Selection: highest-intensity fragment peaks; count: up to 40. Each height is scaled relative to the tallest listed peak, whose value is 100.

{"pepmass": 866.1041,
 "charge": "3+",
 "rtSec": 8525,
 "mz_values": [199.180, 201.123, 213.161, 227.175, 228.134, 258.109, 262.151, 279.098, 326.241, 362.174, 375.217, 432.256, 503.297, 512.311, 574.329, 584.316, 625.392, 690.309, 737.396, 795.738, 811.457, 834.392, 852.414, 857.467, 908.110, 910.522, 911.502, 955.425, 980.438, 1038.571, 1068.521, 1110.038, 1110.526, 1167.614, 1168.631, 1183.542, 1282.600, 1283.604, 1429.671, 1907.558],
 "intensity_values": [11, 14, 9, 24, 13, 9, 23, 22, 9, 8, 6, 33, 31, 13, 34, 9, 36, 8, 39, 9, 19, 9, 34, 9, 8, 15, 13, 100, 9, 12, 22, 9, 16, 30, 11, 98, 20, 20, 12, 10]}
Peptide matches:
1) ILVEGIGEVQEFVDICDYAAGLSR (99%)
Chemical formula: C115H182N28O38S
Calculated monoisotopic mass: 2595.2891 Da
Explained intensity: 84%
Bonds covered: 18 of 23
Interpreted peaks: 199.180 a2; 201.123 LS internal; 213.161 LV internal; 227.175 b2; 228.134 VQ internal; 258.109 QE internal; 262.151 y2; 279.098 DY internal; 326.241 b3; 432.256 y4; 503.297 y5; 512.311 b5; 574.329 y6; 625.392 b6; 737.396 y7; 811.457 b8; 852.414 y8; 910.522 b9; 955.425 y9; 1038.571 b10; 1068.521 y10; 1167.614 b11; 1183.542 y11; 1282.600 y12; 1283.604 y12+i; 1429.671 y13

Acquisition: The biological source of the sample is Cricetulus griseus. The sample: strain: CHO-K1 (monoclonal antibody producing); material: cells; medium: SFM-II; treatment: 37 °C (no shift). Peptides were produced with trypsin as the protease. Recorded with HCD fragmentation (instrument: Orbitrap Eclipse).